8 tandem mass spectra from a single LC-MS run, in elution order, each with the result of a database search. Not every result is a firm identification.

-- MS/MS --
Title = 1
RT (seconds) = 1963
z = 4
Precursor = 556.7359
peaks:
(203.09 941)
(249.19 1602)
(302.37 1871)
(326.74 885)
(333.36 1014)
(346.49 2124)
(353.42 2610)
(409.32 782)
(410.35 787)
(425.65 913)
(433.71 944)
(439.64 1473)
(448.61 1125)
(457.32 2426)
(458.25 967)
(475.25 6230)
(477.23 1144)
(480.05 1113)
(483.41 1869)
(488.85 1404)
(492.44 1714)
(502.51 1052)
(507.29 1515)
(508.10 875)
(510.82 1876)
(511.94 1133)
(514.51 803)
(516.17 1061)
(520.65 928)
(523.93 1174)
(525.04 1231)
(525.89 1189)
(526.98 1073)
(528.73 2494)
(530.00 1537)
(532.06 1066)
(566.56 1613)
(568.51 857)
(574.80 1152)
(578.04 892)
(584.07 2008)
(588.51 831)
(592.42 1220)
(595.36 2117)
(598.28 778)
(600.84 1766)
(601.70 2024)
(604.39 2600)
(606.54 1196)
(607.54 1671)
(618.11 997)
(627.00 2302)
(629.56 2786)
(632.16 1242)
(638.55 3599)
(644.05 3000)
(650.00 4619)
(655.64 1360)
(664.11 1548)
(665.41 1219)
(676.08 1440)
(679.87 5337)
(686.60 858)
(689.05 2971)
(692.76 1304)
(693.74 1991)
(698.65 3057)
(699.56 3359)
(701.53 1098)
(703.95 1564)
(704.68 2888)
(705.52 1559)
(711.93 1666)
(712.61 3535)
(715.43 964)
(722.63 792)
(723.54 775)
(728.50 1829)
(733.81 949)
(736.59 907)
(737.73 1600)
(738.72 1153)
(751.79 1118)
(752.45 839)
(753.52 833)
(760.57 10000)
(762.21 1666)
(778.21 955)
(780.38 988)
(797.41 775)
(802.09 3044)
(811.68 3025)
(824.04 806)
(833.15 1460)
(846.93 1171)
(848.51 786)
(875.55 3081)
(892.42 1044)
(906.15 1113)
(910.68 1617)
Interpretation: no peptide assigned

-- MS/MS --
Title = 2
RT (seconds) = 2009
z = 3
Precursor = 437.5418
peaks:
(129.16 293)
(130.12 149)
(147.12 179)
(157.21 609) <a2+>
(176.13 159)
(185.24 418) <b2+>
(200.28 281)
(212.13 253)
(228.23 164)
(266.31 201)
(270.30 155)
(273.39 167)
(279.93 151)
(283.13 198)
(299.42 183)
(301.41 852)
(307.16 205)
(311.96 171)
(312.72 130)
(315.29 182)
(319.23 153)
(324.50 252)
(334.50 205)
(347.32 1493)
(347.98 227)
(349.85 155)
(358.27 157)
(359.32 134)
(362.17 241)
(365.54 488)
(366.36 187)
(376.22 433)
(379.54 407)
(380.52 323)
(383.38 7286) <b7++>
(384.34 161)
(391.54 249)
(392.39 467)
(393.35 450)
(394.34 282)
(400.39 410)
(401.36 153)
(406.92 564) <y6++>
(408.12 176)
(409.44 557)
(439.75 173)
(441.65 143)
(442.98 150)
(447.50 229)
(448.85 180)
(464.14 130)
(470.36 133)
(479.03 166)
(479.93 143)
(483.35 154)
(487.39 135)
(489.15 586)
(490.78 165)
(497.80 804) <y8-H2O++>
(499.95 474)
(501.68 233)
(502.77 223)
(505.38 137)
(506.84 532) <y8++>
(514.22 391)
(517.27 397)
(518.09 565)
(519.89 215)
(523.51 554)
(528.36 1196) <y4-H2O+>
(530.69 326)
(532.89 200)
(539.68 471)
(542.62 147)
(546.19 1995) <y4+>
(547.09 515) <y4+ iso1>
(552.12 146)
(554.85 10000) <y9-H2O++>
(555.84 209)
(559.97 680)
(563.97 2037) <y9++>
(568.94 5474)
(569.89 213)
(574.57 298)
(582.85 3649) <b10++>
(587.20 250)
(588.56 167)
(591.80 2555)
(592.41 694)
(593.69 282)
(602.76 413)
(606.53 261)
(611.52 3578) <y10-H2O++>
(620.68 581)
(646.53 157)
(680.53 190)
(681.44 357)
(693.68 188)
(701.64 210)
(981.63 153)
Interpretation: ALNSIIDVYHK plus a calcium ion in place of two protons (+37.947 Da), site not determined [probable, 90%]

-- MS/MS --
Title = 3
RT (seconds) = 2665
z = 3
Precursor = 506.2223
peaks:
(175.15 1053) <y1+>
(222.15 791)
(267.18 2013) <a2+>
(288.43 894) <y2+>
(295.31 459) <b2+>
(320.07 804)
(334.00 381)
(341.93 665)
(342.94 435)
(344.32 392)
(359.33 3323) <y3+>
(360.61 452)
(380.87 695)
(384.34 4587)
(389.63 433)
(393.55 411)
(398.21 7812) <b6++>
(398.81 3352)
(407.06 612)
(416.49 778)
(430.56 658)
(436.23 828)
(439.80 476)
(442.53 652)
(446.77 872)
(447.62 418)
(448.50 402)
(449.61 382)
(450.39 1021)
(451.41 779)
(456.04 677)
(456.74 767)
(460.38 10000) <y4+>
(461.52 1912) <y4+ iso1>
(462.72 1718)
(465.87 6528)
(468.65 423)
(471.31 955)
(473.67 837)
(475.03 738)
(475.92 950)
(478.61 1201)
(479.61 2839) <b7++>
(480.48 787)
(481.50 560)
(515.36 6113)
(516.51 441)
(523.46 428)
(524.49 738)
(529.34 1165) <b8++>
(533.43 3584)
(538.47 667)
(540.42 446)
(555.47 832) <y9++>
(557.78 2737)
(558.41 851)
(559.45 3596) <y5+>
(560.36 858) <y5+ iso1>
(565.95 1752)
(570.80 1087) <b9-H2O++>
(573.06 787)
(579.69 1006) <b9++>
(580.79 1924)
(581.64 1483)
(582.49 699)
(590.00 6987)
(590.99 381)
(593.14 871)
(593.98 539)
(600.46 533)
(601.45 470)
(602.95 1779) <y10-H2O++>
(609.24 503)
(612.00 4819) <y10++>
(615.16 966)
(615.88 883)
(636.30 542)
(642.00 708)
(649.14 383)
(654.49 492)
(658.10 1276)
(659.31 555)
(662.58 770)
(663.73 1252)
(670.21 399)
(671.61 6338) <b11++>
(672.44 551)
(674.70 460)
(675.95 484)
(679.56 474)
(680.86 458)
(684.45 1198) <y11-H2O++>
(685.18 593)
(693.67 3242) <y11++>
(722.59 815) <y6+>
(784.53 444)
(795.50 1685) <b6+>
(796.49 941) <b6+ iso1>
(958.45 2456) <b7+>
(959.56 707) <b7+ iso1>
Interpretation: MYLGYEYVTAIR + a potassium ion in place of a proton (+37.956 Da) (site open) [probable, 90%]

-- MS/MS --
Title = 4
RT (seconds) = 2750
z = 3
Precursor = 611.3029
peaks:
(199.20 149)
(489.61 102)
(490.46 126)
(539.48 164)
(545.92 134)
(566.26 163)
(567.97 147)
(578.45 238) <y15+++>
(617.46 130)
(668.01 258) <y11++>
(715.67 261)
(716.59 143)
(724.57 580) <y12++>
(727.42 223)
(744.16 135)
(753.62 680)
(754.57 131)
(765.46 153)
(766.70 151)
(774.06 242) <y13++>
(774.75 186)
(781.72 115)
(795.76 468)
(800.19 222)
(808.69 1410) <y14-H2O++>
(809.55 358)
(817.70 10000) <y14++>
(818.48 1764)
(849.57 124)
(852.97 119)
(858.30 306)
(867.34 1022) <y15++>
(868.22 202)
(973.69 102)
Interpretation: VVSVLTVVHQDWLNGK with a calcium ion in place of two protons (+37.947 Da) (unlocalised) [possible, 40%]

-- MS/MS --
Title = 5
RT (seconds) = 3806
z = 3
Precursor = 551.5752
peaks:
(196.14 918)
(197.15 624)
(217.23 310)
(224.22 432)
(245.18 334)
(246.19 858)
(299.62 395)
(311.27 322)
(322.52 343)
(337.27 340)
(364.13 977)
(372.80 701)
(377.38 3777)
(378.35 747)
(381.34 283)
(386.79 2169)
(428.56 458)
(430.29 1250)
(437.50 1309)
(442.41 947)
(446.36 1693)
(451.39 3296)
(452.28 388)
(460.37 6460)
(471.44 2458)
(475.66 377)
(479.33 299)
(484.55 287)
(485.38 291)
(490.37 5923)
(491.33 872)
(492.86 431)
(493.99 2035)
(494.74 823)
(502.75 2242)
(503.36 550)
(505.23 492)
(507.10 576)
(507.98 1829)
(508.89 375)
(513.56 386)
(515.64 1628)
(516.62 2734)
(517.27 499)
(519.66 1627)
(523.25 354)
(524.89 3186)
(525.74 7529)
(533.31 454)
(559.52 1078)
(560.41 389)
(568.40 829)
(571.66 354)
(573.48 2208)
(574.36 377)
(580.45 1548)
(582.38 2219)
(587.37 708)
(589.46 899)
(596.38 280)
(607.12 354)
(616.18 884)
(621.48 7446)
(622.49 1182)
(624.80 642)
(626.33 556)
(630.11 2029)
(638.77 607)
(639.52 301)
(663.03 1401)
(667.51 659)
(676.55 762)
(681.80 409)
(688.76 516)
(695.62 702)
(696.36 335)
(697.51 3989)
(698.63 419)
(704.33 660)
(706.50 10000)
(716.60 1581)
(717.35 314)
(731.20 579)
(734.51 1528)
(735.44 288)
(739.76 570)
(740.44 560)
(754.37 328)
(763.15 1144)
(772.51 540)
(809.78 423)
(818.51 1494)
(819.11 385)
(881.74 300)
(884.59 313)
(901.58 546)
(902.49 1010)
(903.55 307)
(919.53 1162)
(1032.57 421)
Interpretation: unassigned

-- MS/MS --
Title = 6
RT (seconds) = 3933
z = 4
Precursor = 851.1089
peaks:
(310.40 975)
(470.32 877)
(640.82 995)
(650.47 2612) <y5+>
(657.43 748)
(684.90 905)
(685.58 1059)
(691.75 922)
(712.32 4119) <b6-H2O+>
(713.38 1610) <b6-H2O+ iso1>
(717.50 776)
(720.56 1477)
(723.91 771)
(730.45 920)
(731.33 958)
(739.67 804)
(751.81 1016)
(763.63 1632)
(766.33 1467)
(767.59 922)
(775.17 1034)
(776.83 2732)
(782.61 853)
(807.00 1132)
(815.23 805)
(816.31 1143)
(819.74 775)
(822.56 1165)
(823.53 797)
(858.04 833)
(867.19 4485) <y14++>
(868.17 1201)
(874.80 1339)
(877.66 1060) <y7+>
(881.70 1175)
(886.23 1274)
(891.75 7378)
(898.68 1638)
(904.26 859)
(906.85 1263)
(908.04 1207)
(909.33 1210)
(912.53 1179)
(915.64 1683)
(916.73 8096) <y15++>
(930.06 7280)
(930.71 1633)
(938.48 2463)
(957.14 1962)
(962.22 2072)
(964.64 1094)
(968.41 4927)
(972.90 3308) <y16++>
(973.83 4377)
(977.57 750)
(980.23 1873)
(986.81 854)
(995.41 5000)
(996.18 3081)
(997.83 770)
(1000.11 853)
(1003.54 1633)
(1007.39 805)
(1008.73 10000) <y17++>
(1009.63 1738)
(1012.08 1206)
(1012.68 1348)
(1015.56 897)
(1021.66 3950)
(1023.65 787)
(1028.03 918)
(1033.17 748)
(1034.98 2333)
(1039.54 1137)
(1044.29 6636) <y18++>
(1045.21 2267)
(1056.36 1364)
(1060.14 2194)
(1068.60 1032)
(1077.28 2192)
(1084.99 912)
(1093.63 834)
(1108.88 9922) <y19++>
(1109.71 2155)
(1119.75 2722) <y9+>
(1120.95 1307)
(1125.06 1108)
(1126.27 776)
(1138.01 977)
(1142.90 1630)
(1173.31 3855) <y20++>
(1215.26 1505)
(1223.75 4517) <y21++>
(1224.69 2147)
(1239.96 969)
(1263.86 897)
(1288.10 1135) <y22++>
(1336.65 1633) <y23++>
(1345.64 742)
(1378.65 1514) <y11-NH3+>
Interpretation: QPNC(cam)DDPETEEAALVAIDYINQNLPWGYK, carrying a calcium ion in place of two protons (+37.947 Da) at an undetermined site [probable, 90%]

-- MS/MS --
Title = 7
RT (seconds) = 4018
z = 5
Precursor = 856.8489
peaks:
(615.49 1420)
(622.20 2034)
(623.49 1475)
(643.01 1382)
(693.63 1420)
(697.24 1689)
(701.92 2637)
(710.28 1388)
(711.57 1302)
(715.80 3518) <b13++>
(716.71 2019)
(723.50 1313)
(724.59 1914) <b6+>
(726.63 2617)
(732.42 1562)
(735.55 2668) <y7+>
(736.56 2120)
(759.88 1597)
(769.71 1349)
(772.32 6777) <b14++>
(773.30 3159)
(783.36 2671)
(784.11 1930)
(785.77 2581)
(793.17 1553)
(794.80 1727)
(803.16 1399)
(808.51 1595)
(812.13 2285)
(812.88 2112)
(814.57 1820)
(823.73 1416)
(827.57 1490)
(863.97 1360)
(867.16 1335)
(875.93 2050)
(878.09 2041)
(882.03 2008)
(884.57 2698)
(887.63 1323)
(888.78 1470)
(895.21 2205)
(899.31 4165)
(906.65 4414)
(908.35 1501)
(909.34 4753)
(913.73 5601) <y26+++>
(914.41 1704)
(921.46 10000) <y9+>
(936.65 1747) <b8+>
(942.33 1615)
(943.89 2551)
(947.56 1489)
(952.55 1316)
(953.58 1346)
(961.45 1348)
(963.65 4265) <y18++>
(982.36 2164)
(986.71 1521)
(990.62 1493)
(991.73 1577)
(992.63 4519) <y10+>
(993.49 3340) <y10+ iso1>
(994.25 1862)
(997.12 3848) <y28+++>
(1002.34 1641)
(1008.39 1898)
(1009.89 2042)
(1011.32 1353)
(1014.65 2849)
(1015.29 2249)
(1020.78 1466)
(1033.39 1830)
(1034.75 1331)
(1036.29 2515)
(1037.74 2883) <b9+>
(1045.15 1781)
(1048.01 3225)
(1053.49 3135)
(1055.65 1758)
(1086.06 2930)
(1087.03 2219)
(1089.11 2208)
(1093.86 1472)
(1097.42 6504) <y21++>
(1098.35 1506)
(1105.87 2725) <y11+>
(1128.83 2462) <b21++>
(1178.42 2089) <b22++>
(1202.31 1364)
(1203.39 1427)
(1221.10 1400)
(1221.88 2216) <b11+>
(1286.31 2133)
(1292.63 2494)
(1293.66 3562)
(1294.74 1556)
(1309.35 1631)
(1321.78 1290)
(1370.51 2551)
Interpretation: LLSHC(cam)LLVTLAAHLPAEFTPAVHASLDKFLASVSTVLTSK + a sodium ion in place of a proton (+21.982 Da) (site open) [probable, 90%]

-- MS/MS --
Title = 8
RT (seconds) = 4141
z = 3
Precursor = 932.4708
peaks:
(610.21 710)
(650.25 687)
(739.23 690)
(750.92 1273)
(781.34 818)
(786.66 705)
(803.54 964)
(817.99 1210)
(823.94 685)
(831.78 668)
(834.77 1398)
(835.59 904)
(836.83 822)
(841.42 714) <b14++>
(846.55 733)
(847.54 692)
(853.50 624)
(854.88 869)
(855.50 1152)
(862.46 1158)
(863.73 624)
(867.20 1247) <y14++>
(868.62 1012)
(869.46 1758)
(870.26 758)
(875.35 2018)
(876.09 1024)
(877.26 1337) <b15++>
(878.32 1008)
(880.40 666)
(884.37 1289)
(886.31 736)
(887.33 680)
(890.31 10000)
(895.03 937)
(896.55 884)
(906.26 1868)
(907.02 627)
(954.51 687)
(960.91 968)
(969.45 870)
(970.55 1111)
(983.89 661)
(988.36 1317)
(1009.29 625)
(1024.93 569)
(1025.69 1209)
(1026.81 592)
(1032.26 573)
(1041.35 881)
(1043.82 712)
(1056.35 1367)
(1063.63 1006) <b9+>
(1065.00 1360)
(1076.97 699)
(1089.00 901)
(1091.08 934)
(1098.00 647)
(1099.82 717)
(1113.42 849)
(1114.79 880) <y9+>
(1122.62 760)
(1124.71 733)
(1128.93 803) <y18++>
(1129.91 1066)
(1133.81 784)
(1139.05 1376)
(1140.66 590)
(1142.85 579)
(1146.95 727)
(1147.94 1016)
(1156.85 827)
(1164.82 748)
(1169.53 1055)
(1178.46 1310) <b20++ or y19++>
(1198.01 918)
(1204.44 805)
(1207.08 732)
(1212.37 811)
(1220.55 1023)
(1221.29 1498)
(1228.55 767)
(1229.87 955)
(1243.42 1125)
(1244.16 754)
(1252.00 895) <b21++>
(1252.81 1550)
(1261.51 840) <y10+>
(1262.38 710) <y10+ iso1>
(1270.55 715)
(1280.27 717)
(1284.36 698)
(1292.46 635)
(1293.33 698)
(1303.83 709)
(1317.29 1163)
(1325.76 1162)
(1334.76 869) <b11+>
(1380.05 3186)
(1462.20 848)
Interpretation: IVDLVKELDRDTVFALVNYIFFK, carrying a calcium ion in place of two protons (+37.947 Da) at an undetermined site [probable, 90%]

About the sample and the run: Derived from Homo sapiens. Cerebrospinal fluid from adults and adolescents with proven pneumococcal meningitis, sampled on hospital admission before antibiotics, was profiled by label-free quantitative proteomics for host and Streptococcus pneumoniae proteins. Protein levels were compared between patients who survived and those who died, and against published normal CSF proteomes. Experimental condition: material: cerebrospinal fluid; clinical group: pneumococcal meningitis; time: hospital admission, before antibiotics. The peptides come from proteins digested with trypsin. Acquired on LTQ Orbitrap with CID. MS2 resolution: low (0.5 m/z tolerance).